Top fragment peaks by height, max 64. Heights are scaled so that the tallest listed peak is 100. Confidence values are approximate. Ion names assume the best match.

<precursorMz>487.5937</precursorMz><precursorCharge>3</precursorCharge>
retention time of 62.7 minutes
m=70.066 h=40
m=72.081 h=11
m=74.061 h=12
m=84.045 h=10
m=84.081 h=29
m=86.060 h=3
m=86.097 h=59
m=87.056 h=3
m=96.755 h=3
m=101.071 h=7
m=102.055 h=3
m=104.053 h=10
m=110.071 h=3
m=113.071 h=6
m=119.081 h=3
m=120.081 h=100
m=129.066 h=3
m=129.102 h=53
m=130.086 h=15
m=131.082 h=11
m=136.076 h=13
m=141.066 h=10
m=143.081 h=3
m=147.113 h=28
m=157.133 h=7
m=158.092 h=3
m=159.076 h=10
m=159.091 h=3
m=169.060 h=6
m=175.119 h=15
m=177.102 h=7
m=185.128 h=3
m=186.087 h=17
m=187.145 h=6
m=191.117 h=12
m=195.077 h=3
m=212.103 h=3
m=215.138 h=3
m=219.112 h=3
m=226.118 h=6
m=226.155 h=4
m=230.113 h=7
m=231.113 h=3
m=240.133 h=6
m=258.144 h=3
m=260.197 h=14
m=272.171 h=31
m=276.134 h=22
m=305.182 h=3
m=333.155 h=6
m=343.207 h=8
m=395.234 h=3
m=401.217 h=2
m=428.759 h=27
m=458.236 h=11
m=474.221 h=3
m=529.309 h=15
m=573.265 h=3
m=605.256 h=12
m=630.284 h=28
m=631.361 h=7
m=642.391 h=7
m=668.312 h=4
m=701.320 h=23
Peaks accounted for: y1 (147.113), y1^2+ (74.061), y2 (260.197), y3^2+ (187.145), y5 (631.361), y7^2+ (428.759), b5 (605.256), y1-H2O (129.102), y1-NH3 (130.086), int(TEKD) (474.221), immonium P (70.066), immonium E-H2O (84.045), immonium K-NH3 (84.081), immonium L/I (86.097), immonium E (102.055), immonium M (104.053)
Call: MTEKDPKEEILK [90%]
Mods: none | Calculated mass: 1459.7592 Da | Intensity explained: 41% | Cleavages seen: 5 of 11 | From protein: EF-hand domain-containing protein (TRIADDRAFT_25393, B3RXF5)
Further peaks fit a co-eluting peptide: ANFLKEPR [z=2] - y1 (175.119), b2 (186.087), y2 (272.171), b3 (333.155), y3 (401.217), y4 (529.309), y5 (642.391)

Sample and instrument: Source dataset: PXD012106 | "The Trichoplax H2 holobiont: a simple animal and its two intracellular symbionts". Organism of origin: Trichoplax sp. H2. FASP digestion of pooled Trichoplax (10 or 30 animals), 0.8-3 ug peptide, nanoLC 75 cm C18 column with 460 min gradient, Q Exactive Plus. Conditions of this sample: material: whole animals. Digestion protease: trypsin. Fragmentation was carried out by HCD.